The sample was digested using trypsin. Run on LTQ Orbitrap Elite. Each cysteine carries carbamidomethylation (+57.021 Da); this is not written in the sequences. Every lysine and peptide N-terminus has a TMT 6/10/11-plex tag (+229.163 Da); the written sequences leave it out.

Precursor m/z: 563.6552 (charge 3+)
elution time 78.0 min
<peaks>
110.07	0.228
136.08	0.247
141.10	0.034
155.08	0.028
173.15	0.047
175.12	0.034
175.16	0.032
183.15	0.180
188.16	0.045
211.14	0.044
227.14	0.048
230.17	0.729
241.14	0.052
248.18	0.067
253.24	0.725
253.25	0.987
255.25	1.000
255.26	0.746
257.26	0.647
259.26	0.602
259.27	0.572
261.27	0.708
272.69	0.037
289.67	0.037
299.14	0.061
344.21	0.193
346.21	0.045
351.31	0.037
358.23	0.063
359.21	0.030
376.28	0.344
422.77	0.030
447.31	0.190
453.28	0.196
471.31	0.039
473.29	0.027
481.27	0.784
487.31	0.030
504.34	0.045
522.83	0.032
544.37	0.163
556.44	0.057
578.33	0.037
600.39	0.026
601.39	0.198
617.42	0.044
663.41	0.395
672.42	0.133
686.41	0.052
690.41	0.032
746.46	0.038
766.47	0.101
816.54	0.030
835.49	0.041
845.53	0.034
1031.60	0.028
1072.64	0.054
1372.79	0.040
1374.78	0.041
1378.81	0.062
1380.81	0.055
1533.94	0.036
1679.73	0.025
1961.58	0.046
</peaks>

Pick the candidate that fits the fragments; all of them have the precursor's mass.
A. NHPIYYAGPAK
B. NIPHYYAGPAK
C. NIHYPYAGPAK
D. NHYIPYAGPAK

A

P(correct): 99%
Peak labels:
ion	m/z
y1	376.28
y2	447.31
y3	544.37
y3++	272.69
y4	601.39
y5	672.42
y6	835.49
b1	344.21
b2	481.27
b2++	241.14
b3	578.33
b3++	289.67
b4++	346.21
a2	453.28
H immonium	110.07
Y immonium	136.08
cleaved tag	230.17